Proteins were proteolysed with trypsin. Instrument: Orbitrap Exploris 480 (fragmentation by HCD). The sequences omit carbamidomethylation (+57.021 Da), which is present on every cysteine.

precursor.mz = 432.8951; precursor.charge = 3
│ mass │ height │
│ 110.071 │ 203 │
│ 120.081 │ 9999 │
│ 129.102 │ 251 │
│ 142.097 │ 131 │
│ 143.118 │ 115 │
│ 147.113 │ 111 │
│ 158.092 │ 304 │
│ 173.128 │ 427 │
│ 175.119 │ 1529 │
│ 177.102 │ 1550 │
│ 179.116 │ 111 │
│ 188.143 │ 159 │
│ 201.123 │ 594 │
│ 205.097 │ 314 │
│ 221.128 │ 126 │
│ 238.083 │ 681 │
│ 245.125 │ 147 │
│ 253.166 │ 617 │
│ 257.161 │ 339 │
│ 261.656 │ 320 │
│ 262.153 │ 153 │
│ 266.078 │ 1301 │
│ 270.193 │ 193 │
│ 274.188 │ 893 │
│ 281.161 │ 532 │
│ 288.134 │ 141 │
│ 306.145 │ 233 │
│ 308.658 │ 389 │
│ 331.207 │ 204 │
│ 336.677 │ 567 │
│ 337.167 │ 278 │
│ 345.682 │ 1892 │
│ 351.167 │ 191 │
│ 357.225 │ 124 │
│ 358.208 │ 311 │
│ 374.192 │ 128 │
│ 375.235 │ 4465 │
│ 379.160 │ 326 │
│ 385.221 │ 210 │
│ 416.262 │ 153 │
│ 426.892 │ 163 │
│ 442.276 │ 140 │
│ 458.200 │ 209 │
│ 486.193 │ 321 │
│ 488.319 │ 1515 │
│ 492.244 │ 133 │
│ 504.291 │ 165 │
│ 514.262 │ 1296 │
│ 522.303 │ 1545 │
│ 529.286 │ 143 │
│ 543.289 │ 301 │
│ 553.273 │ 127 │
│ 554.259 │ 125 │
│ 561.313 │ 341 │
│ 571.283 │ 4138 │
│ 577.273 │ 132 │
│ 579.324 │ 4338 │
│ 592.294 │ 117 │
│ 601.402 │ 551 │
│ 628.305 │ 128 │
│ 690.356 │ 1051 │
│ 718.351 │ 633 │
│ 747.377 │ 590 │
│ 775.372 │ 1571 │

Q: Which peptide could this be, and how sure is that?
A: IREDGFGFTVR (99%)

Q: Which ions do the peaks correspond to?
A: {"175.119": "y1", "274.188": "y2", "375.235": "y3", "522.303": "y4", "261.656": "y4(2+)", "579.324": "y5", "592.294": "y10(2+)", "270.193": "b2", "514.262": "b4", "571.283": "b5", "718.351": "b6", "775.372": "b7", "158.092": "y1-NH3", "257.161": "y2-NH3", "357.225": "y3-H2O", "358.208": "y3-NH3", "179.116": "y3-H2O(2+)", "504.291": "y4-H2O", "561.313": "y5-H2O", "281.161": "y5-H2O(2+)", "253.166": "b2-NH3", "553.273": "b5-H2O", "554.259": "b5-NH3", "351.167": "b6-NH3(2+)", "543.289": "a5", "690.356": "a6", "747.377": "a7", "426.892": "p-H2O(3+)", "173.128": "internal TV-CO", "177.102": "internal GF-CO", "201.123": "internal TV", "205.097": "internal GF", "288.134": "internal GFT-H2O", "306.145": "internal GFT", "458.200": "internal REDG", "120.081": "Imm-F"}

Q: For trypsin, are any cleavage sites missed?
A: 1, after R2.

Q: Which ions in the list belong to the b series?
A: b2, b4, b5, b6 and b7.

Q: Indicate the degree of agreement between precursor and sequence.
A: The mass error is +1.0 ppm, as the calculated m/z is 432.8947.